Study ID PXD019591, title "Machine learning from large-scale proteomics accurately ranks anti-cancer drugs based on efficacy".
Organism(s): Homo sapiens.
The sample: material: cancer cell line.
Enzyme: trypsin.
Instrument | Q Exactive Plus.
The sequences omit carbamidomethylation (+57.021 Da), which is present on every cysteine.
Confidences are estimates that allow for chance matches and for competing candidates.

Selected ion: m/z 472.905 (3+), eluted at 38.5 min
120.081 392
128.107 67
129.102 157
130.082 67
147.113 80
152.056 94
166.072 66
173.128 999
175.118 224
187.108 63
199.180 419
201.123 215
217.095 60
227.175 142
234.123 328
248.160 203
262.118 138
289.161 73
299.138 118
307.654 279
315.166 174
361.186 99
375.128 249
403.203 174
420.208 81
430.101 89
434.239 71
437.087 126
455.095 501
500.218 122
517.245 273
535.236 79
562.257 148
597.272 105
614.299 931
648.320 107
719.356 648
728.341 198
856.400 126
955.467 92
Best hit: SINFVQNPNNNR - 0.99
PTMs: none; Elemental formula: C59H93N21O20; Calculated monoisotopic mass: 1415.6906 Da; Explained intensity: 59%; Source protein: Tetratricopeptide repeat protein 1 (TTC1, Q99614); Position in protein: 281-292; Organism: Homo sapiens; Peptide ends: one end was not made by the enzyme
What each peak is:
120.081 392 F immonium
128.107 67 ?
129.102 157 ?
130.082 67 ?
147.113 80 ?
152.056 94 ?
166.072 66 ?
173.128 999 a2
175.118 224 y1
187.108 63 ?
199.180 419 ?
201.123 215 b2
217.095 60 ?
227.175 142 ?
234.123 328 int(NF-CO)
248.160 203 ?
262.118 138 int(NF)
289.161 73 y2
299.138 118 y5-NH3 2+
307.654 279 y5 2+
315.166 174 b3
361.186 99 int(NFV)
375.128 249 ?
403.203 174 y3
420.208 81 ?
430.101 89 ?
434.239 71 ?
437.087 126 ?
455.095 501 ?
500.218 122 y4-NH3
517.245 273 y4
535.236 79 ?
562.257 148 ?
597.272 105 y5-NH3
614.299 931 y5
648.320 107 ?
719.356 648 ?
728.341 198 y6
856.400 126 y7
955.467 92 y8